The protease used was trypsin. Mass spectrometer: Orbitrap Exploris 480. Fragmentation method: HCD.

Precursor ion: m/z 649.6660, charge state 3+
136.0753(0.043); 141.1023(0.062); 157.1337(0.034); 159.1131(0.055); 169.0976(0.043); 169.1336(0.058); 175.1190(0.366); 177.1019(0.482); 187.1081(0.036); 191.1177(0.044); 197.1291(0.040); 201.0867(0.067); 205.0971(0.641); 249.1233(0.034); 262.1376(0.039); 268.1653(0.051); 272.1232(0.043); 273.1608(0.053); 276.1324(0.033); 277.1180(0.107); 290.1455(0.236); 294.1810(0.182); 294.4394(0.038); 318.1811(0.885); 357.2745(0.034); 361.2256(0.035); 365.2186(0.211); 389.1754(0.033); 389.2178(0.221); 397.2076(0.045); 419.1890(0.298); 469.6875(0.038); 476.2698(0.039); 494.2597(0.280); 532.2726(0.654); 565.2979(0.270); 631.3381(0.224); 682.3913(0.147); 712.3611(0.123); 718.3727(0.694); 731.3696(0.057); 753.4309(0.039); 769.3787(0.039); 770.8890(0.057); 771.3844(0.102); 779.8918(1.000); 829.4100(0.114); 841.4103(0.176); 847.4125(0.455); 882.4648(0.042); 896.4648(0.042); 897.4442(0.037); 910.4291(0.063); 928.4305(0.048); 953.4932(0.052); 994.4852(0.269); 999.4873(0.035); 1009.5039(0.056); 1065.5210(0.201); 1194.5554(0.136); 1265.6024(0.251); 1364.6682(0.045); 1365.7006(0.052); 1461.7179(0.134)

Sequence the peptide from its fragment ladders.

The precursor at m/z 649.6660, charge 3+, has a neutral mass of 1945.976 Da.

Beginning at water plus a proton (19.018), read the y ions from the C-terminus:
y1 175.1190: +156.1012 = R
y2 290.1455: +115.0265 = D
y3 419.1890: +129.0435 = E
y4 532.2726: +113.0836 = L/I
y5 631.3381: +99.0655 = V
y6 718.3727: +87.0346 = S
y7 847.4125: +129.0398 = E
y8 994.4852: +147.0727 = F
y9 1065.5210: +71.0358 = A
y10 1194.5554: +129.0344 = E
y11 1265.6024: +71.0470 = A
y12 1364.6682: +99.0658 = V
y13 1461.7179: +97.0497 = P
Gap from the last y ion to MH+: 485.27 = an unread stretch

b series, reading in from the N-terminus, initial value a proton (1.007):
b2 205.0971: +204.0898 = maybe F + G; order not shown
b3 318.1811: +113.0840 = L/I
b4 389.2178: +71.0367 = A
b ion 682.3913: +293.1735 = maybe H + R; order not shown
b ion 753.4309: +71.0396 = A
b ion 882.4648: +129.0339 = E

b 389.2178 plus y 1461.7179 differs from the neutral mass plus two protons by 97.06 = P

Sequence with mass gaps: <gap 204.0898>LAPPVAEAFESVLEDR. Leu and Ile weigh the same, so both are written L.

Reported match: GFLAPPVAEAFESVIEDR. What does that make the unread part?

Gap 204.0898 -> GF (204.090)
Peptide mass: 1945.979 Da (calculated).

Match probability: 99%
Peak labels: 779.89 = y14++, 318.18 = b3, 718.37 = y6, 532.27 = y4, 205.10 = b2, 177.10 = a2, 847.41 = y7, 175.12 = y1, 419.19 = y3, 494.26 = int PPVAE, 565.30 = int PPVAEA, 994.49 = y8, 1265.60 = y11, 290.15 = y2, 631.34 = y5, 389.22 = b4, 365.22 = int APPV, 1065.52 = y9, 294.18 = int PPV, 682.39 = b7, 1194.56 = y10, 1461.72 = y13, 829.41 = y7-H2O, 277.12 = int FE, 771.38 = y14-NH3++, 201.09 = int AE, 141.10 = int AP-CO, 169.13 = int PV-CO, 770.89 = y14-H2O++, 731.37 = y13++, 159.11 = int SV-CO, 268.17 = int PVA, 1364.67 = y12, 397.21 = int PVAE, 169.10 = int AP, 272.12 = int AEA, 882.46 = b9, 197.13 = int PV, 753.43 = b8, 187.11 = int SV, 361.23 = a4, 249.12 = int FE-CO